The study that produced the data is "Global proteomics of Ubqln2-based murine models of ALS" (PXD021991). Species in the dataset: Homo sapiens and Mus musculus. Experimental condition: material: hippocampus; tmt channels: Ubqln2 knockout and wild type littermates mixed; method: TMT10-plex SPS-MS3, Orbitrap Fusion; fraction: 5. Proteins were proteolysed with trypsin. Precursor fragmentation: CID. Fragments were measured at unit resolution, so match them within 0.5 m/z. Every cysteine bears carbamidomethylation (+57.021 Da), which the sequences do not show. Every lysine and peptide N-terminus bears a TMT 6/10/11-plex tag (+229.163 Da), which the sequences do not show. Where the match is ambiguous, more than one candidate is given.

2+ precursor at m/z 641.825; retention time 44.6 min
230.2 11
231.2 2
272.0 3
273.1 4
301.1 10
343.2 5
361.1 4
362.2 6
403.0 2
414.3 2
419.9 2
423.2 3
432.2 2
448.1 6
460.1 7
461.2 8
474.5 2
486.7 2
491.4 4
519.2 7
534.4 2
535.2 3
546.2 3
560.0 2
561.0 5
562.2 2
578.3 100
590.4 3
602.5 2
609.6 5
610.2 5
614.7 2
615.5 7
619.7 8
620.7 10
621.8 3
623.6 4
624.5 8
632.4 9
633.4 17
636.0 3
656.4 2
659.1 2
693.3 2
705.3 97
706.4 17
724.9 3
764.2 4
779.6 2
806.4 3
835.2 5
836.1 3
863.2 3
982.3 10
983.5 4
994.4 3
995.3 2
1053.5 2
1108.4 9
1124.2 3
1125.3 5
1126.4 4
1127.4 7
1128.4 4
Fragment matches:
| m/z | ion |
|---|---|
| 578.3 | y(5) |
| 764.2 | y(7) |
| 835.2 | y(8) |
| 982.3 | y(9) |
| 301.1 | b(1) |
| 448.1 | b(2) |
| 519.2 | b(3) |
| 590.4 | b(4) |
| 705.3 | b(5) |
| 806.4 | b(6) |
| 863.2 | b(7) |
| 994.4 | b(8) |
| 1108.4 | b(9) |
| 272.0 | y(2)-17 |
| 460.1 | y(4)-17 |
| 561.0 | y(5)-17 |
| 273.1 | a(1) |
| 632.4 | p-18^2 |
| 706.4 | b(5) iso1 |
| 836.1 | y(8) iso1 |
| 983.5 | y(9) iso1 |
| 995.3 | b(8) iso1 |
Possible identities:
- AFAADTGMNR: secure
Mods: only the fixed ones
Calculated mass: 1281.6339 Da
Explained intensity: 64%
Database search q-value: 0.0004
Residues whose order the peaks leave open: none